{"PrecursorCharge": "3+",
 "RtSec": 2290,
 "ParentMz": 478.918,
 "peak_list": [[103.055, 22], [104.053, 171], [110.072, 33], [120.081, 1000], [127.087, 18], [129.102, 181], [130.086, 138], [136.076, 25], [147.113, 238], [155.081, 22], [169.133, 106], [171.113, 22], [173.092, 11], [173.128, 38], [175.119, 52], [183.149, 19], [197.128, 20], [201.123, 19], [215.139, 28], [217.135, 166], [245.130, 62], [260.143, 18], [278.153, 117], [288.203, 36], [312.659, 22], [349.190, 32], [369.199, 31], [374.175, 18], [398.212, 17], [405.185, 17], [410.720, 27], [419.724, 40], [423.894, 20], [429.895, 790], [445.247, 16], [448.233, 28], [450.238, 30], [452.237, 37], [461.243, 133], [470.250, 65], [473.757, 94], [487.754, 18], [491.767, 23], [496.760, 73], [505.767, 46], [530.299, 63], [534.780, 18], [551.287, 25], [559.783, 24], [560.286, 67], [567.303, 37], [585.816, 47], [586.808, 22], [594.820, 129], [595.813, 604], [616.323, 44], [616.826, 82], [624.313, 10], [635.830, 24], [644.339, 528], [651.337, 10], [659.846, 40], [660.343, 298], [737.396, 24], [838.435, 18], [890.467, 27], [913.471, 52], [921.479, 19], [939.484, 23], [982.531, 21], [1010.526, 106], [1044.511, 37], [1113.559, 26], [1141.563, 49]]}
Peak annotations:
mz,ion
147.113,y1
278.153,y2
349.190,y3
450.238,y4
551.287,y5
890.467,y8
567.303,y10²⁺
595.813,y11²⁺
644.339,y12²⁺
429.895,y12³⁺
245.130,b2
129.102,y1-H2O
130.086,y1-NH3
260.143,y2-H2O
586.808,y11-H2O²⁺
635.830,y12-NH3²⁺
534.780,b10-H2O²⁺
217.135,a2
127.087,internal PG-CO
155.081,internal PG
173.092,internal TA
197.128,internal LT-H2O
215.139,internal LT
398.212,internal PGSR
624.313,internal PGSRPE
104.053,imm(M)
120.081,imm(F)
Sequence: FPGSRPELTTAMK
How sure: near certain
PTMs: none | Calculated mass: 1433.7337 Da | Bonds covered: 9 of 12 | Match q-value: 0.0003 | Protein match: Carbamoyl phosphate synthase large chain (carB, A1B380) | Precursor neutral mass: 1433.732 Da

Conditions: The biological material was derived from Paracoccus denitrificans SD1. Experimental condition: material: cells. The protease here was trypsin. Acquired on Orbitrap Exploris 480 with HCD.